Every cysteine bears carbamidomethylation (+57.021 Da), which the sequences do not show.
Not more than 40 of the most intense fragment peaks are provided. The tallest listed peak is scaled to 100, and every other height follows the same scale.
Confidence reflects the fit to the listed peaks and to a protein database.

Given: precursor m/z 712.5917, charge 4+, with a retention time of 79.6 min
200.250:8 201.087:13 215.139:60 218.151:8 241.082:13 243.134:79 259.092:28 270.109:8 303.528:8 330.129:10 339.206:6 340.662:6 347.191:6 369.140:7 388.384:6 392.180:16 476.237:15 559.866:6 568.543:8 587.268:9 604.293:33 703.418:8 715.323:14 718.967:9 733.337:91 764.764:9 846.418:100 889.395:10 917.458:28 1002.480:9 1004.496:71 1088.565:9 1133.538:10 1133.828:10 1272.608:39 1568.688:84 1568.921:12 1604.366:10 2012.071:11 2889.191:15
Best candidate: LEMEKEELQAALEEAESALEQEEAK
Estimated probability: 99%
Modifications: none
Formula: C119H195N29O49S
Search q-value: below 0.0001
Measured neutral mass: 2846.338 Da
Peaks accounted for:
200.250 8 n/a
201.087 13 int(EA)
215.139 60 a2+
218.151 8 y2+
241.082 13 int(EE-H2O)
243.134 79 b2+
259.092 28 int(EE)
270.109 8 n/a
303.528 8 n/a
330.129 10 int(EEA)
339.206 6 n/a
340.662 6 n/a
347.191 6 y3+
369.140 7 n/a
388.384 6 n/a
392.180 16 n/a
476.237 15 y4+
559.866 6 n/a
568.543 8 n/a
587.268 9 y5-NH3+
604.293 33 y5+
703.418 8 n/a
715.323 14 y6-H2O+
718.967 9 n/a
733.337 91 y6+
764.764 9 n/a
846.418 100 y7+
889.395 10 b7+
917.458 28 y8+
1002.480 9 b8+
1004.496 71 y9+
1088.565 9 n/a
1133.538 10 y10+
1133.828 10 n/a
1272.608 39 b11+
1568.688 84 n/a
1568.921 12 n/a
1604.366 10 n/a
2012.071 11 n/a
2889.191 15 n/a

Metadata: Organism: Schistosoma mansoni. Sample details: material: esophageal fragment; time: adult, 45 days after mouse infection. Enzyme used for proteolysis: trypsin.